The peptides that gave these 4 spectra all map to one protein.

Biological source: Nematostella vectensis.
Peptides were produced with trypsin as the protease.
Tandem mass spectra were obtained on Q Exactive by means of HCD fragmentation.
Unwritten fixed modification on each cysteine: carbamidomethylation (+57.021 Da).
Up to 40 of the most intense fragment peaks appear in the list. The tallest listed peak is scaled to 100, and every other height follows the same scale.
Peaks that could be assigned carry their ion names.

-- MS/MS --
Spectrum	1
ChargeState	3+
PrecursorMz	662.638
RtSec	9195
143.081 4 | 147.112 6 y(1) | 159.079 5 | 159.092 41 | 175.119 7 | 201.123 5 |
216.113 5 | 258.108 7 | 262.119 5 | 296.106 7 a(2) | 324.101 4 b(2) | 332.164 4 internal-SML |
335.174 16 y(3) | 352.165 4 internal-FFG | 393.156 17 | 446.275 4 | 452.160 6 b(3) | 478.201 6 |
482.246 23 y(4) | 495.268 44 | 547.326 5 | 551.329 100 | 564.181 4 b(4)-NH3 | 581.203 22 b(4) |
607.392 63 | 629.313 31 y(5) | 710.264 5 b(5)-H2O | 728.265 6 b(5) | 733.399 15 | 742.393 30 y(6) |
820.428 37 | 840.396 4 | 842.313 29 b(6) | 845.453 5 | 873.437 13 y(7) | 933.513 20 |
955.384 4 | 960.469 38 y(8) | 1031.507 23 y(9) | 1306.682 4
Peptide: CYQEFNLASMLFFGMK - 99%

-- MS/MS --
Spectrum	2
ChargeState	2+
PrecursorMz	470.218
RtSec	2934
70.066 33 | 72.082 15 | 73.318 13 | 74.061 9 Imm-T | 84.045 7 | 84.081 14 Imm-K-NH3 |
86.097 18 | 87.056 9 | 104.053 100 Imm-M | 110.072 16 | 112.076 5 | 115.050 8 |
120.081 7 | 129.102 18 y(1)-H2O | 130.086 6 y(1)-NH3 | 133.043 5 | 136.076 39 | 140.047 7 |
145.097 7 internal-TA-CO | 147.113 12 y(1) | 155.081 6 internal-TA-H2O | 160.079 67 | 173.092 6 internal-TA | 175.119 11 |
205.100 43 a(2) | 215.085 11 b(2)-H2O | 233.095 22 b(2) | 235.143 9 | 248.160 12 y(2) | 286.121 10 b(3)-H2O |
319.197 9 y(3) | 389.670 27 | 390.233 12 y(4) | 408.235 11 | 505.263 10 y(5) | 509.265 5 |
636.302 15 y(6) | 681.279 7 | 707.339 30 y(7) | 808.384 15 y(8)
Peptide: MTAMDAATK - 99%

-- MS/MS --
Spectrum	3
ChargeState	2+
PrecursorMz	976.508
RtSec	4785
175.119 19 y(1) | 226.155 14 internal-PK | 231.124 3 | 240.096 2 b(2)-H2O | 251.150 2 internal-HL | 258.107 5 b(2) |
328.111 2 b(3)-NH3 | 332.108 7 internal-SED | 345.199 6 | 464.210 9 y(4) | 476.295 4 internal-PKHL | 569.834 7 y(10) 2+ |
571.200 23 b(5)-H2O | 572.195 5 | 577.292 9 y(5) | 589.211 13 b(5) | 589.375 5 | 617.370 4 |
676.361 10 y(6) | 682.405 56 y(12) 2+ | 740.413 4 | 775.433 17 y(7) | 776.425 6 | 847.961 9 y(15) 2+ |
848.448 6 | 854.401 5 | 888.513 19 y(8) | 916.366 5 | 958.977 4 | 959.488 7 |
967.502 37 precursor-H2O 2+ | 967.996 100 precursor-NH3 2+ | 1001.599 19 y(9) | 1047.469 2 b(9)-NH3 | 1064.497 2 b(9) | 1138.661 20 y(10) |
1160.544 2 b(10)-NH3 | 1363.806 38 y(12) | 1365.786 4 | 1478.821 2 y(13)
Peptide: QESEDPKHLIVVLSSDR - 99%

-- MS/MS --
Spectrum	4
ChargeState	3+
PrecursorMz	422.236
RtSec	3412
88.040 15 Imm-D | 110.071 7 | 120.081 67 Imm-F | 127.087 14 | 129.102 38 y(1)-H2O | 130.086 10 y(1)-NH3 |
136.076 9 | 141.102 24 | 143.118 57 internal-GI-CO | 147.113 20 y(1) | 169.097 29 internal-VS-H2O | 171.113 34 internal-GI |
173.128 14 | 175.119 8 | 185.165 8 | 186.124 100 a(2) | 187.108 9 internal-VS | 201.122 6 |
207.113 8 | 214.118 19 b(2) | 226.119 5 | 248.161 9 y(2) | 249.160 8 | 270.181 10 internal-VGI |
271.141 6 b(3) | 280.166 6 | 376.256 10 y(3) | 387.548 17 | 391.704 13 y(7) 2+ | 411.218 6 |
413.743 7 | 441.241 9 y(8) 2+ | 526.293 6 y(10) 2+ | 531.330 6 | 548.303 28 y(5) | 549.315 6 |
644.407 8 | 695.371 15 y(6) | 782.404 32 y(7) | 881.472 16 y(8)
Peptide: NVGIVSFGDKTK - 99%

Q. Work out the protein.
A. ATP synthase subunit gamma (NEMVEDRAFT_v1g239595, A7RNI6).

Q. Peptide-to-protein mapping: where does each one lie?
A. QESEDPKHLIVVLSSDR (82-98), NVGIVSFGDKTK (123-134), CYQEFNLASMLFFGMK (226-241), MTAMDAATK (252-260).

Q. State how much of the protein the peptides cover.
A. Covered residues: 54/295 (18%).